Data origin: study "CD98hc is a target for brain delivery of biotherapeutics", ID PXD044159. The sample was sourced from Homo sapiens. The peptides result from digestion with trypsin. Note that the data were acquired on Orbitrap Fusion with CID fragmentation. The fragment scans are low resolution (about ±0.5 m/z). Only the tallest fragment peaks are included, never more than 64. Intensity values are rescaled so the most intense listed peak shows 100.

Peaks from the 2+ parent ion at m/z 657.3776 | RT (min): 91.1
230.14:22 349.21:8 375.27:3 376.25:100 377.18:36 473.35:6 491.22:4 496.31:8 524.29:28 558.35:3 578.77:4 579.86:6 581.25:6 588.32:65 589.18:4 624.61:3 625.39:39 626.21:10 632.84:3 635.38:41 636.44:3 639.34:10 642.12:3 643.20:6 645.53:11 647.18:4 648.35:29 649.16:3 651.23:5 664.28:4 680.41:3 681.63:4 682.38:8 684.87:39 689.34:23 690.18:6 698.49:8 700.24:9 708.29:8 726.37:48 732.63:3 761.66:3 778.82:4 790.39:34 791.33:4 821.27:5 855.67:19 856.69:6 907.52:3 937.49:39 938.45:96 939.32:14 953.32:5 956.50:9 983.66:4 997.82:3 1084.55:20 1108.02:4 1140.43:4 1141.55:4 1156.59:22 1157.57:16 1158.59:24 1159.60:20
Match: (tmt)-FFTTPDK(tmt) (0.99)
Mods: a TMT 6/10/11-plex tag on the N-terminus and a TMT 6/10/11-plex tag on K7
Chemical formula: C57[13C]8H98N10[15N]2O16
Precursor error: -2.0 ppm
Intensity explained: 57%
Bond coverage: 6 of 6
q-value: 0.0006
Protein match: Fibroleukin (FGL2, Q14314)
Position in protein: 355-361
Protein's organism: Homo sapiens
Residues whose order the peaks leave open: none
Peak assignments:
376.25 → y1
491.22 → y2
588.32 → y3
689.34 → y4
790.39 → y5
937.49 → y6
524.29 → b2
625.39 → b3
726.37 → b4
938.45 → b6
473.35 → y2-H2O
708.29 → b4-H2O
349.21 → a1
496.31 → a2
648.35 → precursor-H2O^2
589.18 → y3 13C
626.21 → b3 13C
690.18 → y4 13C
791.33 → y5 13C
939.32 → b6 13C